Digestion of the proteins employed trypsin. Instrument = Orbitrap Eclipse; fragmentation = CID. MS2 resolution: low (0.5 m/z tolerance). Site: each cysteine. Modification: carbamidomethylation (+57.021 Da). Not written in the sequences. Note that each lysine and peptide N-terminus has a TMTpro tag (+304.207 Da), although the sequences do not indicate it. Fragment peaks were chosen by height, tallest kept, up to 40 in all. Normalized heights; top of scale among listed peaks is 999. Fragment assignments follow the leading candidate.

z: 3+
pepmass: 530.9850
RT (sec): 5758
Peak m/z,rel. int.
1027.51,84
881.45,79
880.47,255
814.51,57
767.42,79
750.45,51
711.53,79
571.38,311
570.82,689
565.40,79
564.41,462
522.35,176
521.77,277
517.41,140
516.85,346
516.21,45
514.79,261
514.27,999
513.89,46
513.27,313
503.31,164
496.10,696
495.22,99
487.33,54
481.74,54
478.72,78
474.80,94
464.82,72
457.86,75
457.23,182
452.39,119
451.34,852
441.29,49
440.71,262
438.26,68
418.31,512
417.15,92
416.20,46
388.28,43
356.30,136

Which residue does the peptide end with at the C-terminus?
Lysine [K].

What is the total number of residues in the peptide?
Peptide length = 8 residues.

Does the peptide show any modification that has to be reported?
Nope.

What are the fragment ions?
mz,ion
514.27,b6^2
451.34,y1
570.82,b7^2
564.41,y2
440.71,b5^2
880.47,b5
356.30,y3^2
452.39,y1 iso1
495.22,a2
1027.51,b6
881.45,b5 iso1
565.40,y2 iso1
767.42,b4
711.53,y3

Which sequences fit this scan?
AFDELFLK (near certain, 98%)

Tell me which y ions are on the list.
y1, y2 and y3.

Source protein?
Putative lipoprotein (KY5_0951, A0A291Q2M2), residues 165 to 172.

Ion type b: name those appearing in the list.
b4, b5, b6 and b7.

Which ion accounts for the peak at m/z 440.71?
m/z 440.71 is identified as b5^2, representing the first 5 residues (AFDEL), charge 2+.